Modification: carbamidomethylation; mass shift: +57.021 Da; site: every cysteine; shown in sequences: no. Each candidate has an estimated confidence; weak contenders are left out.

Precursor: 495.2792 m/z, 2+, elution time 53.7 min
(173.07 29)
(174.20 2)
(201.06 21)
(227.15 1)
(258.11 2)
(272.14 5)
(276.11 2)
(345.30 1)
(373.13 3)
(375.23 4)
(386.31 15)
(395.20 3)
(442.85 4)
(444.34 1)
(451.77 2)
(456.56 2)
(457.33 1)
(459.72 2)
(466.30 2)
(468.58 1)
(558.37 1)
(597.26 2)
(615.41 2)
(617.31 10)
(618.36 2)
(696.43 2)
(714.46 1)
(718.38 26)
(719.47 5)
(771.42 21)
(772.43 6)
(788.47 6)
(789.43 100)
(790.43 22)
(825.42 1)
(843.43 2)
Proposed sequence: SLATEIVEK
Est. probability: 99%
Other contenders: -
Elemental formula: C43H76N10O16; Calculated monoisotopic mass: 988.5441 Da; Order taken from the database: S1-L2, E5-I6
Matched peaks:
(173.07 29) <a2>
(174.20 2) <n/a>
(201.06 21) <b2>
(227.15 1) <n/a>
(258.11 2) <n/a>
(272.14 5) <b3>
(276.11 2) <y2>
(345.30 1) <n/a>
(373.13 3) <b4>
(375.23 4) <y3>
(386.31 15) <y7-H2O 2+>
(395.20 3) <y7 2+>
(442.85 4) <y8-H2O 2+>
(444.34 1) <n/a>
(451.77 2) <n/a>
(456.56 2) <n/a>
(457.33 1) <n/a>
(459.72 2) <n/a>
(466.30 2) <n/a>
(468.58 1) <n/a>
(558.37 1) <n/a>
(597.26 2) <b6-H2O>
(615.41 2) <n/a>
(617.31 10) <y5>
(618.36 2) <y5 13C>
(696.43 2) <b7-H2O>
(714.46 1) <n/a>
(718.38 26) <y6>
(719.47 5) <y6 13C>
(771.42 21) <y7-H2O>
(772.43 6) <n/a>
(788.47 6) <n/a>
(789.43 100) <y7>
(790.43 22) <y7 13C>
(825.42 1) <b8-H2O>
(843.43 2) <b8>

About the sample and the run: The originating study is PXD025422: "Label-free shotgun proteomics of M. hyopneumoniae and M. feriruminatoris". The study's record names Mesomycoplasma hyopneumoniae 232 and Mycoplasma feriruminatoris. Digest: trypsin. Measured on LTQ Orbitrap Velos (CID). Fragment masses are of low resolution, good to about 0.5 m/z.